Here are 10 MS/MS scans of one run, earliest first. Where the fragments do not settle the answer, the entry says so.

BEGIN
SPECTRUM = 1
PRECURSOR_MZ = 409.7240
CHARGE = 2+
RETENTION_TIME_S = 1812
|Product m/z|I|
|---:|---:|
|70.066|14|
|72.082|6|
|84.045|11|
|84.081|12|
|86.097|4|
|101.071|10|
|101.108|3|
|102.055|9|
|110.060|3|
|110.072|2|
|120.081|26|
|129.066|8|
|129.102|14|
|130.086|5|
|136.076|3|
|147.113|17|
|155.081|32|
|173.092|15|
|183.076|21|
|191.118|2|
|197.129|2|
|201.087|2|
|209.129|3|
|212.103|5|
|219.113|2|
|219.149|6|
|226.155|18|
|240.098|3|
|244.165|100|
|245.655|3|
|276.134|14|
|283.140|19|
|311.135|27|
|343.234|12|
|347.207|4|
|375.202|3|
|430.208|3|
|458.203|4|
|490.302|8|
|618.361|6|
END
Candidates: {"EAGAFVPK": 0.99}
Source protein: ATP-citrate synthase (ACLY, A0A671XM43) | Order taken from the database: E1-A2, G3-A4
What each peak is: 70.066 is imm(P) | 72.082 is imm(V) | 84.045 is imm(E-H2O) | 84.081 is imm(K-NH3) | 101.071 is int AG-CO | 101.108 is imm(K) | 102.055 is a1 | 120.081 is imm(F) | 129.066 is int AG | 129.102 is y1-H2O | 130.086 is y1-NH3 | 147.113 is y1 | 173.092 is a2 | 183.076 is b2-H2O | 191.118 is int AF-CO | 197.129 is int VP | 201.087 is b2 | 219.113 is int AF | 226.155 is y2-H2O | 240.098 is b3-H2O | 244.165 is y2 | 245.655 is y4²⁺ | 276.134 is int GAF | 311.135 is b4-H2O | 343.234 is y3 | 375.202 is int GAFV | 458.203 is b5-H2O | 490.302 is y4 | 618.361 is y6

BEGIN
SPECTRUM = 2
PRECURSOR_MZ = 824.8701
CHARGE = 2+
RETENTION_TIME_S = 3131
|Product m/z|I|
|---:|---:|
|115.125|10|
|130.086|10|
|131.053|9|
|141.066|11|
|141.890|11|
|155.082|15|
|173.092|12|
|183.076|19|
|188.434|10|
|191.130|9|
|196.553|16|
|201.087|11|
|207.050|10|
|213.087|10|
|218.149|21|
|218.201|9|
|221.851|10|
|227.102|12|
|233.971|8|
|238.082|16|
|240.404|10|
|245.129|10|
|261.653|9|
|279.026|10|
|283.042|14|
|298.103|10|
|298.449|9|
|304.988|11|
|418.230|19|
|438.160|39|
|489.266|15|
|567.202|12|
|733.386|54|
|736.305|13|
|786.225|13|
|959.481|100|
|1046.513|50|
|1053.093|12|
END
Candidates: {"EADGTESPEPFAAEAK": 0.90}
Source protein: Staphylococcal nuclease domain-containing protein (SND1, A0A671Z3A8) | Order taken from the database: E1-A2, D3-E6, P8-E9, P10-F11, A13-E14, A15-K16
What each peak is: 130.086 is y1-NH3 | 173.092 is a2 | 183.076 is b2-H2O | 201.087 is b2 | 218.149 is y2 | 227.102 is int PE | 245.129 is int PF | 298.103 is b3-H2O | 418.230 is y4 | 489.266 is y5 | 733.386 is y7 | 959.481 is y9 | 1046.513 is y10

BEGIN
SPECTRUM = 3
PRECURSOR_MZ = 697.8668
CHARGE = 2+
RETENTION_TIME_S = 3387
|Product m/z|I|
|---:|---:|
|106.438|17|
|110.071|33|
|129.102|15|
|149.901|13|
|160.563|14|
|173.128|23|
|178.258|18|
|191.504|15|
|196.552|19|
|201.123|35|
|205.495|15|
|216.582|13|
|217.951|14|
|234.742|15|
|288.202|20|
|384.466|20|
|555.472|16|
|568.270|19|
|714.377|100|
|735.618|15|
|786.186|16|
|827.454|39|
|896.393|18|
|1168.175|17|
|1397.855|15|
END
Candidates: {"SLETHLPEAELR": 0.90}
Source protein: Beta-ureidopropionase (UPB1, A0A671XIF1) | Order taken from the database: S1-L2, E3-H5, P7-E10, L11-R12
What each peak is: 110.071 is imm(H) | 173.128 is a2 | 201.123 is b2 | 288.202 is y2 | 568.270 is b5 | 714.377 is y6 | 827.454 is y7

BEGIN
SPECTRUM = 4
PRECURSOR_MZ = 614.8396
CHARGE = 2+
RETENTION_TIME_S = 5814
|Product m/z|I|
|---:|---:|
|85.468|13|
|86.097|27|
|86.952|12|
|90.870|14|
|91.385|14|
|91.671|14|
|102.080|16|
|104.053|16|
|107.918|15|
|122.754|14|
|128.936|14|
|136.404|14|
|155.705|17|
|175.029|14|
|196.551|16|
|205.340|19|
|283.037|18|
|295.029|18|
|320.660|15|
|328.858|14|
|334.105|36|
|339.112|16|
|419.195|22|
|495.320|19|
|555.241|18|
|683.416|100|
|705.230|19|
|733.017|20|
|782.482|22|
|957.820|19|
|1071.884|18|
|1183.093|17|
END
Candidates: {"IMSSLLSPPQR": 0.60, "anything else": 0.40}
What each peak is: 86.097 is imm(L/I) | 104.053 is imm(M) | 419.195 is b4

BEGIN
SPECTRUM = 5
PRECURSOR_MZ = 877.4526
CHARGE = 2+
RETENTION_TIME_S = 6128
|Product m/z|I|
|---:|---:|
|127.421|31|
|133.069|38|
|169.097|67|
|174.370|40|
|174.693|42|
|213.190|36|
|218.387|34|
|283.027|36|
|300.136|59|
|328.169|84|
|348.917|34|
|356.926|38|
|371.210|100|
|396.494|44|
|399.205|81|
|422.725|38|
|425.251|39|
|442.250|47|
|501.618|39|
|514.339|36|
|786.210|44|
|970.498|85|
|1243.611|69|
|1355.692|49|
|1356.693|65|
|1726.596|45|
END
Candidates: {"APMVISNAGIFNTYQK": 0.90}
Source protein: All-trans-retinol 13,14-reductase (RETSAT, A0A671VYE8) | Order taken from the database: A1-P2, I5-A8, G9-K16
What each peak is: 169.097 is b2 | 300.136 is b3 | 328.169 is int PMV | 371.210 is a4 | 399.205 is b4 | 970.498 is y8 | 1355.692 is y12 | 1356.693 is y12 M+1

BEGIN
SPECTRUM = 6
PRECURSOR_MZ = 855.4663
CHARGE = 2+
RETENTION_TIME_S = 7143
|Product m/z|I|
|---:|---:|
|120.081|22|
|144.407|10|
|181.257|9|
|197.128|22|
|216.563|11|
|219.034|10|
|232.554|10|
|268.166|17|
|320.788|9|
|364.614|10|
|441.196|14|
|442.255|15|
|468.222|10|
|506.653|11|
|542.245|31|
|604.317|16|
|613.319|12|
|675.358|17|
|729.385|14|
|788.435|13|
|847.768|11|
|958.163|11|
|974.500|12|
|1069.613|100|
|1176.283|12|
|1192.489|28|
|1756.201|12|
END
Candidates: {"TPVEDVPLAIAPFQGR": 0.90}
Source protein: Splicing factor 3B subunit 3 (SF3B3, A0A671VBP0) | Order taken from the database: T1-D5, P7-A9, P12-R16
What each peak is: 120.081 is imm(F) | 197.128 is int PV | 441.196 is int PVED | 542.245 is b5 | 604.317 is y5 | 675.358 is y6 | 788.435 is y7 | 1069.613 is y10

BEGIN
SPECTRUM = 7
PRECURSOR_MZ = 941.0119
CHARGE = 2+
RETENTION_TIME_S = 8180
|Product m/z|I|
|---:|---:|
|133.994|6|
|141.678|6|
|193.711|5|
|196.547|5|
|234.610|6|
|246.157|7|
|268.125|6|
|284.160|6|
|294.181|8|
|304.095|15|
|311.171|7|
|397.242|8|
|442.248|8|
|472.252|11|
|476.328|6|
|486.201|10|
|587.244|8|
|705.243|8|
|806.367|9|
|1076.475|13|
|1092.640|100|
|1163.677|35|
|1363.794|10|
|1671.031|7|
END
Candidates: {"MGDLTSIAPPVTLLPEAR": 0.90}
Source protein: 2-hydroxyacyl-CoA lyase 1 (HACL1, A0A671UPI0) | Order taken from the database: M1-D3, L4-T5, S6-I7, P9-L14, P15-E16, A17-R18
What each peak is: 246.157 is y2 | 294.181 is int PPV | 304.095 is b3 | 472.252 is y4 | 587.244 is b6-H2O | 1092.640 is y10 | 1163.677 is y11 | 1363.794 is y13

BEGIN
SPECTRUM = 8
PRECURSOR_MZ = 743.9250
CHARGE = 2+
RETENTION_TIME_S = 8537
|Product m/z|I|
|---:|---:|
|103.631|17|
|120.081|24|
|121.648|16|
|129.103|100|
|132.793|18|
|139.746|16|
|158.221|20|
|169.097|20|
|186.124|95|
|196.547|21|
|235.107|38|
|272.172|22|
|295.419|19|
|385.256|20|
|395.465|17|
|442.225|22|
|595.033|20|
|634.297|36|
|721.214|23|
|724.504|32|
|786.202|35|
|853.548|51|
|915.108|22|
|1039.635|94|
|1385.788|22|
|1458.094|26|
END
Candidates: {"DFGKWELILLPR": 0.90}
Source protein: 1,4-alpha-glucan branching enzyme (GBE1, A0A671V463) | Order taken from the database: D1-K4, P11-R12
What each peak is: 120.081 is imm(F) | 235.107 is a2 | 272.172 is y2 | 385.256 is y3 | 634.297 is b5 | 724.504 is y6 | 853.548 is y7 | 1039.635 is y8

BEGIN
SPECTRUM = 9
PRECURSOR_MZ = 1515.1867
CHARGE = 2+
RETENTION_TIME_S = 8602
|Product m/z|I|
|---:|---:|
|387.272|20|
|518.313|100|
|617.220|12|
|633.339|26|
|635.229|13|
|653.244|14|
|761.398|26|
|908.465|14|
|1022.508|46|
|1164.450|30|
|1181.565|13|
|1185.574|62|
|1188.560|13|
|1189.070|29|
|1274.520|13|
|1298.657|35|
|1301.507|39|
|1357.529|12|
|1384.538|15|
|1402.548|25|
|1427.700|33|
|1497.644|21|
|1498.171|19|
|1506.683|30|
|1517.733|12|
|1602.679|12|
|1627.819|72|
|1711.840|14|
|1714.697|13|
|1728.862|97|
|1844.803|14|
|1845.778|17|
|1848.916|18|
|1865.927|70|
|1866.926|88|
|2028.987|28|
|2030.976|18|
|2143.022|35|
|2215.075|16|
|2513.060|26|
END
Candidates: {"STDSFDYANYHTISEIYNFQDMLVR": 0.99}
Source protein: Carboxypeptidase A1 (CPA1, A0A671V097) | Order taken from the database: S1-D6, Y7-A8, I13-S14, L23-R25
What each peak is: 387.272 is y3 | 518.313 is y4 | 633.339 is y5 | 635.229 is b6-H2O | 653.244 is b6 | 761.398 is y6 | 908.465 is y7 | 1022.508 is y8 | 1164.450 is b10 | 1185.574 is y9 | 1189.070 is y19²⁺ | 1298.657 is y10 | 1301.507 is b11 | 1384.538 is b12-H2O | 1402.548 is b12 | 1427.700 is y11 | 1506.683 is prec-NH3²⁺ | 1602.679 is b14 | 1627.819 is y13 | 1711.840 is y14-NH3 | 1714.697 is b15-NH3 | 1728.862 is y14 | 1844.803 is b16 | 1865.927 is y15 | 1866.926 is y15 M+1 | 2028.987 is y16 | 2143.022 is y17

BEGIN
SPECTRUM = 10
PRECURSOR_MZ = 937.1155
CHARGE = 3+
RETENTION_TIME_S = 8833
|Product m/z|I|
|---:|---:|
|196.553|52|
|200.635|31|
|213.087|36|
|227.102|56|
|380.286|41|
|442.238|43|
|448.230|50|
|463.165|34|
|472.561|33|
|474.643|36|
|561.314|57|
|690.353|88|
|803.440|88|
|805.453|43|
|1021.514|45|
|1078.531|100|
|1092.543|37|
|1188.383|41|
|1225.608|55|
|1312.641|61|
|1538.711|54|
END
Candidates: {"SGDLLASGTISGPDPESFGSMLELSWR": 0.90}
Source protein: Fumarylacetoacetase (FAH, A0A671THW5) | Order taken from the database: S1-D14, P15-E16, S20-M21, S25-R27
What each peak is: 213.087 is int PD | 227.102 is int PE | 448.230 is y3 | 561.314 is y4 | 690.353 is y5 | 803.440 is y6 | 1021.514 is y8 | 1078.531 is y9 | 1225.608 is y10 | 1312.641 is y11 | 1538.711 is y13

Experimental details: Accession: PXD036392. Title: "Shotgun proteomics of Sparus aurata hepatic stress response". Sample species: Sparus aurata. Label-free shotgun proteomics of gilthead seabream liver to characterise the hepatic stress response. Three separate trials (overcrowding, repeated net handling with air exposure, and hypoxia) each compared a control group with a challenged group in triplicate tanks, with two fish sampled per tank. Cleavage enzyme: trypsin. Tandem mass spectra were obtained on Q Exactive.